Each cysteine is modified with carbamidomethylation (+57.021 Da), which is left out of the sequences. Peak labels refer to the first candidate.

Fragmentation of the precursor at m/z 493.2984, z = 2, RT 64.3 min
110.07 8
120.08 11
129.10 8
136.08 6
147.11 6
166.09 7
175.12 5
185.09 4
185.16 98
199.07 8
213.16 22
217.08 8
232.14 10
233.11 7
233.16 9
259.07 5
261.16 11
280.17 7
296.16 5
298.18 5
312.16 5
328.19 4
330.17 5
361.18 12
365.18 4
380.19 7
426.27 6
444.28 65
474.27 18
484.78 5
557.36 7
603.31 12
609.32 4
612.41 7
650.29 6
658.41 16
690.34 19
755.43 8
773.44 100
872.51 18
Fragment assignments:
147.11,y1 +K
444.28,y4 +PSI
557.36,y5 +L
658.41,y6 +T
773.44,y7 +D
872.51,y8 +V
213.16,b2 +LV
328.19,b3 +D
129.10,y1-18
426.27,y4-18
755.43,y7-18
185.16,a2
484.78,precursor-17^2
185.09,int(PS)
199.07,int(DT-18)
217.08,int(DT)
280.17,int(LPS-18)
298.18,int(LPS)
312.16,int(DTL-18)
330.17,int(DTL)
Potential peptides:
* LVDTLPSIK, probability 0.99
PTMs: none | Elemental formula: C45H80N10O14 | Theoretical neutral mass: 984.5855 Da | Error: -3.3 ppm | Share of listed intensity explained: 70% | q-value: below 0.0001 | Measured neutral mass: 984.582 Da | Order taken from the database: P6-I8

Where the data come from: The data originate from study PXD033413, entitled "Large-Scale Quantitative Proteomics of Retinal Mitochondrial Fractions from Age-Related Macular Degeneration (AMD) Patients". The sample was obtained from Homo sapiens. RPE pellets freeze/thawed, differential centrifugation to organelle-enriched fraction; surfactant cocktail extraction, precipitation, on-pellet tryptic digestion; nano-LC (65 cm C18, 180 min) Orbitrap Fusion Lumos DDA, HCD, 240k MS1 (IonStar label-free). Sample conditions: material: retinal pigment epithelium, organelle-enriched fraction; clinical group: early AMD (Minnesota Grading System stage 2). Protease used: trypsin. Analysis was carried out on Orbitrap Fusion Lumos.